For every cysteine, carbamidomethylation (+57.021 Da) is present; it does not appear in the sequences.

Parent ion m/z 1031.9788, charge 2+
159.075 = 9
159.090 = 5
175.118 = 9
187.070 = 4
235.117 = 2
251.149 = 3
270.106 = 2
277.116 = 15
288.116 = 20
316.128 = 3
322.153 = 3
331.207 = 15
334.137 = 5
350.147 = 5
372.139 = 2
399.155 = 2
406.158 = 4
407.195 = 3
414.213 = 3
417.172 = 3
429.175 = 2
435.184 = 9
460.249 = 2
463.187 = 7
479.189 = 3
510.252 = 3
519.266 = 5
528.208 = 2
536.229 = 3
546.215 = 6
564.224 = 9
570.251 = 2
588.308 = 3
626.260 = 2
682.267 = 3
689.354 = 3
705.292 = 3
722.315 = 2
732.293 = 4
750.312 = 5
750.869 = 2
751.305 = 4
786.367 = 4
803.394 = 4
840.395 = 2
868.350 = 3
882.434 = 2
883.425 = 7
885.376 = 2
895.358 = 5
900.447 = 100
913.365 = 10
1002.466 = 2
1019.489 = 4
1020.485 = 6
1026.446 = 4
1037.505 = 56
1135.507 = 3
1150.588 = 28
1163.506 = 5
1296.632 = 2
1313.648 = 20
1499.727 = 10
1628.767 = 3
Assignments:
| m/z | ion |
|---|---|
| 159.075 | b2 |
| 159.090 | imm. W |
| 175.118 | y1 |
| 187.070 | GE internal |
| 235.117 | HP internal |
| 251.149 | IH internal |
| 270.106 | b3-H2O |
| 277.116 | EF internal |
| 288.116 | b3 |
| 316.128 | EW internal |
| 322.153 | WY-CO internal |
| 331.207 | y3 |
| 334.137 | GEF internal |
| 350.147 | WY internal |
| 406.158 | EFE internal |
| 414.213 | YIH internal |
| 417.172 | b4-H2O |
| 435.184 | b4 |
| 460.249 | y4 |
| 479.189 | EWY internal |
| 510.252 | y9-H2O++ |
| 536.229 | a5 |
| 546.215 | b5-H2O |
| 564.224 | b5 |
| 570.251 | PNTQE internal |
| 588.308 | y5 |
| 626.260 | FEWY internal |
| 689.354 | y6 |
| 732.293 | b6-H2O |
| 750.312 | b6 |
| 786.367 | y7-NH3 |
| 803.394 | y7 |
| 882.434 | y8-H2O |
| 883.425 | y8-NH3 |
| 885.376 | a7 |
| 895.358 | b7-H2O |
| 900.447 | y8 |
| 913.365 | b7 |
| 1019.489 | y9-H2O |
| 1020.485 | y9-NH3 |
| 1026.446 | b8 |
| 1037.505 | y9 |
| 1135.507 | a9 |
| 1150.588 | y10 |
| 1163.506 | b9 |
| 1296.632 | y11-NH3 |
| 1313.648 | y11 |
| 1499.727 | y12 |
| 1628.767 | y13 |
Assignment: TGEFEWYIHPNTQEGVR
Estimated probability: 0.99
Molecular formula: C93H131N25O29
Explained intensity: 91%
Bonds covered: 14 of 16
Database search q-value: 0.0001
Protein's organism: Nitrospira moscoviensis

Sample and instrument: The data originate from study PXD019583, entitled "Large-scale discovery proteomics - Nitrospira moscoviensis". The sample was taken from Nitrospira moscoviensis. Protease for the digest: trypsin. Instrument of acquisition: Q Exactive.